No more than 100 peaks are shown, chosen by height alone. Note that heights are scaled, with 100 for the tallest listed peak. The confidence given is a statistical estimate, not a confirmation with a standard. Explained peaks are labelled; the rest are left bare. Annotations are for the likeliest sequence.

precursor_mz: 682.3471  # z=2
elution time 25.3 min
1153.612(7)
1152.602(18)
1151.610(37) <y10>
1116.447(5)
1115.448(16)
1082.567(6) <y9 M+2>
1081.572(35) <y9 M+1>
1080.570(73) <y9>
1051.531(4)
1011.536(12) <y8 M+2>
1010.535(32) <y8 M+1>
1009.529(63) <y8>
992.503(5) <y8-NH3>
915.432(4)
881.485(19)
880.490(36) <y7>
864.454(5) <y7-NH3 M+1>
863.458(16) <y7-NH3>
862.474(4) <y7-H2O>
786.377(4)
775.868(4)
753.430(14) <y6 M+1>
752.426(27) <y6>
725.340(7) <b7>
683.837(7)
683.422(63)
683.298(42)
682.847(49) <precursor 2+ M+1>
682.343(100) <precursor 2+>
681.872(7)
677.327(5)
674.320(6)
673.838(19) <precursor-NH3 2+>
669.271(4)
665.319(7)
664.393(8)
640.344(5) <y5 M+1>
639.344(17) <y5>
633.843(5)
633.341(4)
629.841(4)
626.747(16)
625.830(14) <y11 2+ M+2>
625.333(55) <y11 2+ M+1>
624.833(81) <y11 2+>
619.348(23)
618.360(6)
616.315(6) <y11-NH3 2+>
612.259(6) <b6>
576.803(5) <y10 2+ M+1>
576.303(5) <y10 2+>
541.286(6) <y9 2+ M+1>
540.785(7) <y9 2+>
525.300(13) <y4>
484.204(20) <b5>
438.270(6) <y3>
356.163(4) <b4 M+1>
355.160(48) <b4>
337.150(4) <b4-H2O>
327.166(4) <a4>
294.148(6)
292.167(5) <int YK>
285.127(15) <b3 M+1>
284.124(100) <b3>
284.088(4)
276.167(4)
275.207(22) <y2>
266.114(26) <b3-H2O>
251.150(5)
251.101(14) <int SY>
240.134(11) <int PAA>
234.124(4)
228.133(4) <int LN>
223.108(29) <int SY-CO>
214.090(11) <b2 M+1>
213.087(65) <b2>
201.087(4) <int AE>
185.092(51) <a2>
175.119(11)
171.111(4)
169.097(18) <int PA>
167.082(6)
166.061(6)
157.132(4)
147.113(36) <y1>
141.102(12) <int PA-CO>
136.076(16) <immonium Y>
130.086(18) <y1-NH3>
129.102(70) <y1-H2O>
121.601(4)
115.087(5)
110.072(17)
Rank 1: DPAAEQLNSYKK
Confidence: 99%
Competing matches: none close
Modified residues: none
Formula: C59H94N16O21
Calculated mass: 1362.6779 Da
Precursor mass error: +1.2 ppm
Share of listed intensity explained: 79%
Protein match: Catalase (A0A7M7QCG1)
Residues: 109-120
Species: Nasonia vitripennis

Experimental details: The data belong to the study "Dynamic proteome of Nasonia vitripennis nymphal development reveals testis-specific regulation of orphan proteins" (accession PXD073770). The sample material stems from Nasonia vitripennis. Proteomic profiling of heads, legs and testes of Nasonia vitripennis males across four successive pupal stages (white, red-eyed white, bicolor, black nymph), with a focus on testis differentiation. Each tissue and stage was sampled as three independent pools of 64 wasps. Digestion protease: trypsin. Instrument of acquisition: Q Exactive HF.